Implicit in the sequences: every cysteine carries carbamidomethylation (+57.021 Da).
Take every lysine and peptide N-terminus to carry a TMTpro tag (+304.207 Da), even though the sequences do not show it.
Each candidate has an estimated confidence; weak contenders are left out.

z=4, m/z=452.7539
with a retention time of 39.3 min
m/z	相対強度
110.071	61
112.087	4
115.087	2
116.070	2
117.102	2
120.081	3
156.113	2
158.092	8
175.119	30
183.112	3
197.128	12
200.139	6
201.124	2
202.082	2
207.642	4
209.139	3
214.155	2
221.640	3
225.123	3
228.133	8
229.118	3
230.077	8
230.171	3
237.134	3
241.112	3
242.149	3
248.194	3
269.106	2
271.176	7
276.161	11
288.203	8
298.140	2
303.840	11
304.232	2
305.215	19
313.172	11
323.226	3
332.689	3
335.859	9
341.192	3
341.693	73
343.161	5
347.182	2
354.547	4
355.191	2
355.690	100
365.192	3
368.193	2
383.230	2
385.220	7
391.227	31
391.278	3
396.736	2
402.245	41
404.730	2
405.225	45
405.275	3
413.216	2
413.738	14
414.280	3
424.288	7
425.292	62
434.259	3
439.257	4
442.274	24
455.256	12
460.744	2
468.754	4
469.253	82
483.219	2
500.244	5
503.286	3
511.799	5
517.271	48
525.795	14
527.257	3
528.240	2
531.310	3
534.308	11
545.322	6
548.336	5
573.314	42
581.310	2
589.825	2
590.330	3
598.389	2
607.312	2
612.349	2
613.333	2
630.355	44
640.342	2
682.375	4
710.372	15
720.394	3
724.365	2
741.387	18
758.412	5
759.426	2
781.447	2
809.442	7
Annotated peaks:
175.119 y1 +R
288.203 y2 +L
402.245 y3 +N
517.271 y4 +D
630.355 y5 +L
758.412 y6 +Q
442.274 b1 +H
221.640 b1^2+
573.314 b2 +M
710.372 b3 +H
355.690 b3^2+
809.442 b4 +V
405.225 b4^2+
469.253 b5^2+ +Q
313.172 b5^3+
525.795 b6^2+ +L
589.825 b7^2+ +Q
158.092 y1-NH3
271.176 y2-NH3
385.220 y3-NH3
500.244 y4-NH3
612.349 y5-H2O
613.333 y5-NH3
741.387 y6-NH3
460.744 b5-NH3^2+
581.310 b7-NH3^2+
414.280 a1
545.322 a2
682.375 a3
781.447 a4
200.139 VQ-CO internal
201.124 LD-CO internal
202.082 DN-CO internal
209.139 HV-CO internal
214.155 QL-CO internal
228.133 VQ internal
229.118 LD internal
230.077 DN internal
237.134 HV internal
241.112 MH-CO internal
242.149 QL internal
269.106 MH internal
343.161 LDN internal
365.192 HVQ internal
110.071 H immonium
112.087 R-NH3 immonium
305.215 tag ion
590.330 b7^2+ isotope
Proposed sequence: HMHVQLQLDNLR (confident)
Modified residues: only the fixed ones
Elemental formula: C72[13C]7H131N23[15N]2O21S
Monoisotopic mass: 1806.9848 Da
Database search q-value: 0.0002
Observed mass: 1806.986 Da
Residues the ladder does not order: none

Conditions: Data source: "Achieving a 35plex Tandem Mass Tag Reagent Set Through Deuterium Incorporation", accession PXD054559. Sample species: Homo sapiens. Conditions of this sample: material: cells. The digest was prepared with trypsin. Fragmentation was done with HCD.